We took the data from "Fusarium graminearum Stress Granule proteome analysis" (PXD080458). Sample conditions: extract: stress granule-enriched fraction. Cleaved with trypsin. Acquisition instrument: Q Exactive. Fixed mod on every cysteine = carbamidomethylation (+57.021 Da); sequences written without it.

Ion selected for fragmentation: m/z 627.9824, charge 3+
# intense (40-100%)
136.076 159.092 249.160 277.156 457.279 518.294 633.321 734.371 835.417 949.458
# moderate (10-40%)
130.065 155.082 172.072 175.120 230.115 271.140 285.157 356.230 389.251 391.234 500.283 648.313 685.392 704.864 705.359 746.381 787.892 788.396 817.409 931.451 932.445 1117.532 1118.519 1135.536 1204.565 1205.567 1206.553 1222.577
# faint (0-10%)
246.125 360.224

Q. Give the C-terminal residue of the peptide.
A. It is arginine (R).

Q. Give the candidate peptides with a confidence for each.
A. LYVGNLSWNTTDETLR [very strong, 99%]

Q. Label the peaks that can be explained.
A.
a2	249.16
Y immonium	136.08
y6	734.37
y5	633.32
W immonium	159.09
y8	949.46
y7	835.42
b2	277.16
y4	518.29
y9-NH3	1118.52
y1	175.12
int(VGN)	271.14
y8-H2O	931.45
y9	1135.54
int(GN)	172.07
y3	389.25
y10	1222.58
y10-H2O	1204.57
y9-H2O	1117.53
y7-H2O	817.41
y4-H2O	500.28
int(GNL)	285.16

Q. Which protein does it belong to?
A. RRM domain-containing protein (FUG_LOCUS386986, A0A4U9F2H3, Gibberella zeae), residues 27 to 42.

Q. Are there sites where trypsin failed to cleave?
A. No missed cleavages.

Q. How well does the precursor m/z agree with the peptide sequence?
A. The expected m/z is 627.9829, making the error -0.8 ppm.